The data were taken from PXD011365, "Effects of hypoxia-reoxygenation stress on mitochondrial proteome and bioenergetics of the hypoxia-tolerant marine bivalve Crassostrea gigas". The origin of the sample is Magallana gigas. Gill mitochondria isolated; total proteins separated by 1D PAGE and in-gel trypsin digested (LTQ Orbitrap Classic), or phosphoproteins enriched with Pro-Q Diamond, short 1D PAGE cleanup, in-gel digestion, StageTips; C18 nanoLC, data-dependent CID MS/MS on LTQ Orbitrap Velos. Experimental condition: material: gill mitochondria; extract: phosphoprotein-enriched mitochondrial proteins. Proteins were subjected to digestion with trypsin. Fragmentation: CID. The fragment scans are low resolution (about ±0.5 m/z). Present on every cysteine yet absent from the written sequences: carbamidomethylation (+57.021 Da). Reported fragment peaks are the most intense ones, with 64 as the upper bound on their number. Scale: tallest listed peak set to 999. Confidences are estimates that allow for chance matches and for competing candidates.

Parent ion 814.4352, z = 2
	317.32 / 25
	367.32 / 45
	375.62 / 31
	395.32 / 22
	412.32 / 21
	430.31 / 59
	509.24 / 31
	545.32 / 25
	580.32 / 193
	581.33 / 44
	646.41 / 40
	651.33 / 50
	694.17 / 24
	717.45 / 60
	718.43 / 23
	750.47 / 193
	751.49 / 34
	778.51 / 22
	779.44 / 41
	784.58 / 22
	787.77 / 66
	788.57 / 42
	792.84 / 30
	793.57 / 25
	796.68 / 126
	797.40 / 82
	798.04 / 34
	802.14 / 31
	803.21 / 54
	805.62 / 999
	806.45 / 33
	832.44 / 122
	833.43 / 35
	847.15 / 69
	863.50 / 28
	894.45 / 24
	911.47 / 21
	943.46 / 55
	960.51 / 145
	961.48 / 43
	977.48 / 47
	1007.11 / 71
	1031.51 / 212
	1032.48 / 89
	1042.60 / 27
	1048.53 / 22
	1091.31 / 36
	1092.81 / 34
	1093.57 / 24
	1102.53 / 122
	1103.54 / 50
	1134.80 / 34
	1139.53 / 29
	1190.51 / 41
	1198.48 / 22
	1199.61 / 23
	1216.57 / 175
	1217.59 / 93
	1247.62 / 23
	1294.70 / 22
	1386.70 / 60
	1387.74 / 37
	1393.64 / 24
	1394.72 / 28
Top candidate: QLGINAAQDATDLVAK
Confidence: 99%
Modifications: none; Elemental formula: C69H118N20O25; Intensity explained: 72%; Cleavages seen: 12 of 15
Fragment assignments: {"805.62": "precursor-H2O++", "1031.51": "y_10", "580.32": "b_6-NH3", "750.47": "y_15++", "1216.57": "y_12", "960.51": "y_9", "1102.53": "y_11", "832.44": "y_8", "1217.59": "y_12 iso1", "1032.48": "y_10 iso1", "717.45": "y_7", "1386.70": "y_14", "430.31": "y_4", "943.46": "y_9-NH3", "1103.54": "y_11 iso1", "651.33": "b_7-NH3", "581.33": "b_6-NH3 iso1", "961.48": "y_9 iso1", "779.44": "b_8-NH3", "646.41": "y_6", "1387.74": "y_14 iso1", "833.43": "y_8 iso1", "509.24": "b_5-NH3", "545.32": "y_5", "317.32": "y_3", "1393.64": "b_14-NH3", "894.45": "b_9-NH3", "718.43": "y_7 iso1", "1199.61": "y_12-NH3", "1294.70": "b_13-NH3", "1198.48": "b_12", "395.32": "b_4-NH3", "778.51": "b_8-H2O", "911.47": "b_9"}